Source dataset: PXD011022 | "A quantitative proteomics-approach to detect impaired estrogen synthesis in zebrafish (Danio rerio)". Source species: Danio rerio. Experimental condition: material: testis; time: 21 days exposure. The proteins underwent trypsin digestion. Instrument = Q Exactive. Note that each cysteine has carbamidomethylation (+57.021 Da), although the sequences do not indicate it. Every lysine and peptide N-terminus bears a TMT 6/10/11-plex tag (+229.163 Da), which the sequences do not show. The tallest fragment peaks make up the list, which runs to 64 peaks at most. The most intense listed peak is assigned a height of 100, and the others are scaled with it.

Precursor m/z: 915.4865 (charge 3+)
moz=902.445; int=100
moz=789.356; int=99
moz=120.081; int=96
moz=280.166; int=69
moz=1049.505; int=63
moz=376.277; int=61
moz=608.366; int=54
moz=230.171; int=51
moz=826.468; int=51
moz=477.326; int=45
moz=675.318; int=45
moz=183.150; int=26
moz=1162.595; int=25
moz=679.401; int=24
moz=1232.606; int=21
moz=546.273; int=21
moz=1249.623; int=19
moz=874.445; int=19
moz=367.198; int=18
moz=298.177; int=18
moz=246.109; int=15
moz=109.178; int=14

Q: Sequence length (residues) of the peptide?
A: 21 residues long.

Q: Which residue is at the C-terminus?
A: Lysine, K.

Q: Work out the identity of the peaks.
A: 120.081: imm(F), 230.171: whole tag, 280.166: int LSP-H2O, 298.177: int LSP, 376.277: y1, 477.326: y2, 546.273: b3, 608.366: y3, 675.318: b4, 679.401: y4, 789.356: b5, 826.468: y5, 874.445: a6, 902.445: b6, 1049.505: b7, 1162.595: b8, 1232.606: b9-NH3, 1249.623: b9

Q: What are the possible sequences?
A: SNDENIFLSPISISTAFAMTK 99%